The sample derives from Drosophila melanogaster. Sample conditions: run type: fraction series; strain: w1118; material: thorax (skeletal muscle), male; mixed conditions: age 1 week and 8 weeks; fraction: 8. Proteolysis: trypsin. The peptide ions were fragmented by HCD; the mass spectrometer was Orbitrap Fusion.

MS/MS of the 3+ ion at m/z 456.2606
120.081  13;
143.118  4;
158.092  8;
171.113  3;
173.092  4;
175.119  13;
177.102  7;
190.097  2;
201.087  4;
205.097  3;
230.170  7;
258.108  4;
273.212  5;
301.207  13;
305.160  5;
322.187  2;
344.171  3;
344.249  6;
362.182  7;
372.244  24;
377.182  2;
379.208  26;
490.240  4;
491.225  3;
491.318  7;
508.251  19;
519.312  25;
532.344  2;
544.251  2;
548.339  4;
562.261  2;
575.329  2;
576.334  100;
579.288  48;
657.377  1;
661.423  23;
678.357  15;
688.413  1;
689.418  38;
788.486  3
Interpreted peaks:
ion	m/z
y1 +R	175.12
y2 +F	322.19
y3 +G	379.21
y4 +E	508.25
y5 +A	579.29
y6 +V	678.36
b1 +[+229.1629]-A	301.21
b2 +A	372.24
b3 +F	519.31
b4 +G	576.33
b5 +L	689.42
b6 +V	788.49
y1-NH3	158.09
y2-NH3	305.16
y3-NH3	362.18
y4-H2O	490.24
y4-NH3	491.23
y5-NH3	562.26
a1	273.21
a2	344.25
a3	491.32
a4	548.34
a5	661.42
int. GL-CO	143.12
int. GL	171.11
int. AE-CO	173.09
int. FG-CO	177.10
int. AE	201.09
int. FG	205.10
int. AEG	258.11
Imm-F	120.08
tag ion	230.17
Proposed peptides:
1) [+229.1629]-AAFGLVAEGFR, secure
Modified residues: a TMT 6/10/11-plex tag on the N-terminus
Molecular formula: C61[13C]4H100N15[15N]O16
Theoretical neutral mass: 1365.7608 Da
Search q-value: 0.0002
Source protein: Succinate dehydrogenase [ubiquinone] flavoprotein subunit, mitochondrial (SdhA, Q94523)
Organism: Drosophila melanogaster
Precursor neutral mass: 1365.760 Da
Order not fixed by the main ion series: none